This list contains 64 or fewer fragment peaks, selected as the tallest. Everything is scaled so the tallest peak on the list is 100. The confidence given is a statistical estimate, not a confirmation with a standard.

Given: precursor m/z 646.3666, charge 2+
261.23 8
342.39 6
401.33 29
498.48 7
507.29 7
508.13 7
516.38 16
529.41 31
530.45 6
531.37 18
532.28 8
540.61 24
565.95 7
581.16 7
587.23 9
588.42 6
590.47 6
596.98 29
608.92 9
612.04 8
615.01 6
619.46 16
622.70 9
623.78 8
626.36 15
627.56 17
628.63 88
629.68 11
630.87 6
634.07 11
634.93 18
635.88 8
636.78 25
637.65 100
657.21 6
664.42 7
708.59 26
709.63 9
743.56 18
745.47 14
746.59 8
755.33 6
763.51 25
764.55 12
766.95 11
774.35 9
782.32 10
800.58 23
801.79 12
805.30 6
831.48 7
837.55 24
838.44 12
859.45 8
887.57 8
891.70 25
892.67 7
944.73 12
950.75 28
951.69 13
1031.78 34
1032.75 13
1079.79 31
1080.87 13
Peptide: VLELEFQGTKK
How sure: 99%
Alternative assignments: none
Modified residues: none | Explained intensity: 32% | Bond coverage: 6 of 10 | Observed mass: 1290.719 Da
Explained peaks:
mz,ion
342.39,b3
540.61,y9²⁺
596.98,y10²⁺
637.65,parent-H2O²⁺
708.59,y6
709.63,y6+i
837.55,y7
838.44,y7+i
859.45,b7
950.75,y8
951.69,y8+i
1079.79,y9
1080.87,y9+i

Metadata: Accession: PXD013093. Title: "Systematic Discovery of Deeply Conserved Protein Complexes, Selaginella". The sample material stems from Selaginella moellendorffii. Sample details: run type: fraction series; material: green tissue; extract: native protein extract, size exclusion chromatography; fraction: SEC fraction 06. Peptides were generated by digestion with trypsin. Acquisition instrument: Orbitrap Fusion Lumos. The fragment scans are low resolution (about ±0.5 m/z).